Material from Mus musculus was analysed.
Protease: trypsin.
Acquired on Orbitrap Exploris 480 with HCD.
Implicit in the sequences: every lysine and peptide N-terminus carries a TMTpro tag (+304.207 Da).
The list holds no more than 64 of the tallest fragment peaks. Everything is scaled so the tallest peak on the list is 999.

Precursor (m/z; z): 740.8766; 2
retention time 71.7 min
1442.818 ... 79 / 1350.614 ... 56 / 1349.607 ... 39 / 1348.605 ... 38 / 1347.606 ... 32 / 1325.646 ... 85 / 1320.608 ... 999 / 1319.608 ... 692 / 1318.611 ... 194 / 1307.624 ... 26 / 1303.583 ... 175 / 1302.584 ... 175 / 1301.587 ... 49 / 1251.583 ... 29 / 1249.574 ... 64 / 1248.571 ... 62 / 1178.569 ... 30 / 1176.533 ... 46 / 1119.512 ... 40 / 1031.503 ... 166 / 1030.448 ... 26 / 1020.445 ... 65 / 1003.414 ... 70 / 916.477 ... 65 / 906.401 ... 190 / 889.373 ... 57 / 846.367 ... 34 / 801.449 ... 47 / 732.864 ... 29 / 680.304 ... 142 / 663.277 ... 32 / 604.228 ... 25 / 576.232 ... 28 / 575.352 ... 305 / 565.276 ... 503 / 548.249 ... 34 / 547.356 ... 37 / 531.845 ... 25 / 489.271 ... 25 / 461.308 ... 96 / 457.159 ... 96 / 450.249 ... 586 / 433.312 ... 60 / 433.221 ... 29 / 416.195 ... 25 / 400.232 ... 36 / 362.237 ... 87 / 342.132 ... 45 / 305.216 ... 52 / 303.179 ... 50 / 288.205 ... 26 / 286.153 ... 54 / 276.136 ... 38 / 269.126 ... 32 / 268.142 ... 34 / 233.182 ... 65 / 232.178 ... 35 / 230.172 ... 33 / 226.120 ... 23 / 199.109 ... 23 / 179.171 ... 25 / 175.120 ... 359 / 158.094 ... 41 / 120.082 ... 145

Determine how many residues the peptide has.
10 residues in total.

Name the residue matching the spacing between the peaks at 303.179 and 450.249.
The match is phenylalanine (F): gap 147.070, residue mass 147.068.

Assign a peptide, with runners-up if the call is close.
GVNPEDDFQR
Match confidence: 99%

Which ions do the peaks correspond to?
ion	m/z
Imm-F	120.082
y1-NH3	158.094
y1	175.120
int(FQ)	276.136
y2-NH3	286.153
y2	303.179
intact tag	305.216
int(PED)	342.132
b1	362.237
y3-NH3	433.221
a2	433.312
y3	450.249
int(PEDD)	457.159
b2	461.308
a3	547.356
y4-NH3	548.249
y4	565.276
b3	575.352
int(PEDDF)	604.228
y5-NH3	663.277
y5	680.304
b5	801.449
y7-NH3	889.373
y7	906.401
b6	916.477
y8-NH3	1003.414
y8	1020.445
b7	1031.503
y9	1119.512
b8	1178.569

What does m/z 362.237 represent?
The peak at m/z 362.237 comes from b1, that is, the first residue (G), charge 1+.

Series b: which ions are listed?
b1, b2, b3, b5, b6, b7 and b8.